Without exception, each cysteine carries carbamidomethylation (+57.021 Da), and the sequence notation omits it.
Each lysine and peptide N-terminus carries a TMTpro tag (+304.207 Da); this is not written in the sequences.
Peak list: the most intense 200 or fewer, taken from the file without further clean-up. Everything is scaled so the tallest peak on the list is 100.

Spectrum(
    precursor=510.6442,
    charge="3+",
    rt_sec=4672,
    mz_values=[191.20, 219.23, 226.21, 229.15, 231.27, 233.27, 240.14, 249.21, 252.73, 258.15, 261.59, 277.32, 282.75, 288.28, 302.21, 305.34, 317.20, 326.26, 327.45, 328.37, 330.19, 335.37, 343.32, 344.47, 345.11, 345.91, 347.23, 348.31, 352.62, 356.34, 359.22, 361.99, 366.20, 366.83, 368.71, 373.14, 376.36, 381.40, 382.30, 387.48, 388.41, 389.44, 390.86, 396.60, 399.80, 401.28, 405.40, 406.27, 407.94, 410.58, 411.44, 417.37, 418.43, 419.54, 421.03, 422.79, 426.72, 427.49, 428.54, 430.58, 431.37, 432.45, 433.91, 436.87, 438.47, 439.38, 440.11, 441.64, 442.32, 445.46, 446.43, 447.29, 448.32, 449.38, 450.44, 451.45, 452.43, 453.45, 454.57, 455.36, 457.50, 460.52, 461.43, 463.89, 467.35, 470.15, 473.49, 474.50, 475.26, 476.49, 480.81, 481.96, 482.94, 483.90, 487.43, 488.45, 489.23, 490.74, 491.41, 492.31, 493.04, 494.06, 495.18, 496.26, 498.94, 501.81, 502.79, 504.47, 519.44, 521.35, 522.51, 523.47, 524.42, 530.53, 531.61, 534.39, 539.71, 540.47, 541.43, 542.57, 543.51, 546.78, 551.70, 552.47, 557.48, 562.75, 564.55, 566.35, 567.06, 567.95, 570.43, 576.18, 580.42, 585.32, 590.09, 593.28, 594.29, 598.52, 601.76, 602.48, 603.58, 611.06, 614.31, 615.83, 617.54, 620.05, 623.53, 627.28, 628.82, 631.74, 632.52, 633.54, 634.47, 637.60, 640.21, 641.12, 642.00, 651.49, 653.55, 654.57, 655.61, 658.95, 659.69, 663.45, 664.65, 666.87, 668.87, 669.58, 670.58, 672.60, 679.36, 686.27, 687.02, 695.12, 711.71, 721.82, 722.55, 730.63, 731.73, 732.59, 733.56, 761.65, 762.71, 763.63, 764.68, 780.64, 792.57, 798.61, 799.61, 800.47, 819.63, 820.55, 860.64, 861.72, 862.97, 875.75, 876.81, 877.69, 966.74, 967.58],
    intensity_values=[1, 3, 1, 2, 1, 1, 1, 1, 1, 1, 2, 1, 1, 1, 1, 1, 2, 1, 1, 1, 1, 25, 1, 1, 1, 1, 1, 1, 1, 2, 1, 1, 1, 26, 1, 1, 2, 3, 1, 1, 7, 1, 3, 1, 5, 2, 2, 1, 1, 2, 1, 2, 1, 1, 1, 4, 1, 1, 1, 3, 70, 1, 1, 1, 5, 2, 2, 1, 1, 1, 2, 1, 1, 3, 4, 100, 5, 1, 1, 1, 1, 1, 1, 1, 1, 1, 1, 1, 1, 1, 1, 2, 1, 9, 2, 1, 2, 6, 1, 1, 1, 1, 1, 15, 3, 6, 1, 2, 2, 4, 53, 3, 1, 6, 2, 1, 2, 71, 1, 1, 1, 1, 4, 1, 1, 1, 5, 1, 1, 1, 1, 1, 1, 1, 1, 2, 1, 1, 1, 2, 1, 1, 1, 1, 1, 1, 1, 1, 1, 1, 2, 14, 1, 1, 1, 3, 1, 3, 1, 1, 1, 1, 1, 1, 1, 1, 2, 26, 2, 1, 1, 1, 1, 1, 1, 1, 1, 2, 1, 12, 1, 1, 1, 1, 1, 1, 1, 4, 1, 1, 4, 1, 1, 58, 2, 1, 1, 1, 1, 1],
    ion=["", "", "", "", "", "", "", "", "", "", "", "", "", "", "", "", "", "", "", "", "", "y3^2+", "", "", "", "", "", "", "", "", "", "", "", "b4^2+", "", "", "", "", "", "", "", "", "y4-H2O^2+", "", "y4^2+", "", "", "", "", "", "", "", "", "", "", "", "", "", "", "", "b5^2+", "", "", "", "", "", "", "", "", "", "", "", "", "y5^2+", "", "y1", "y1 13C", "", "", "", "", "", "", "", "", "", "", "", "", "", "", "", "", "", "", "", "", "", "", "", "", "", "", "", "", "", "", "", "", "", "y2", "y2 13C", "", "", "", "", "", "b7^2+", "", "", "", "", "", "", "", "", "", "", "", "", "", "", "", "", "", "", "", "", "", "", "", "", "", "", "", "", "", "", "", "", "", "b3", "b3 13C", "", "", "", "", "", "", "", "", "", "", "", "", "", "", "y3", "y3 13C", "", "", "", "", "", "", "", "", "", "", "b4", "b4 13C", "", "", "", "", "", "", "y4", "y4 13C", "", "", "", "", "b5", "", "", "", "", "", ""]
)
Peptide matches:
1) TINVEFAK (confidence 99%)
Molecular formula: C58[13C]14H118N12[15N]4O19 | Monoisotopic mass: 1528.9110 Da | Precursor error: -0.2 ppm | Backbone bonds with an ion: 5 of 7 | Source protein: RNA-binding protein 10 (RBM10, P98175) | Residues: 376-383 | Residues the ladder does not order: T1-N3

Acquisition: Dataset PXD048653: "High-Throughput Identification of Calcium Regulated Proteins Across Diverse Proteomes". Species of origin: Homo sapiens. Proteome integral solubility alteration (PISA) thermal stability assays were used to find proteins whose thermostability changes with calcium, across human cell lysate, yeast lysate and mouse mitochondria. In these runs, HEK293T lysates treated with EGTA, calcium, magnesium or calcium plus magnesium were heated over a 42-62 °C gradient, and the soluble fractions were TMTpro-multiplexed and fractionated. HEK293T lysate mixed with EGTA, CaCl2, MgCl2 or both, heated 42-62 °C, soluble fraction collected; reduced, alkylated, SP3 cleanup, LysC/trypsin digestion, TMTpro labelling, fractionation; Orbitrap Eclipse LC-MS/MS. Enzymatic digestion was performed using trypsin. Mass spectrometer Orbitrap Eclipse, fragmentation CID. Fragment m/z values are accurate only to about 0.5.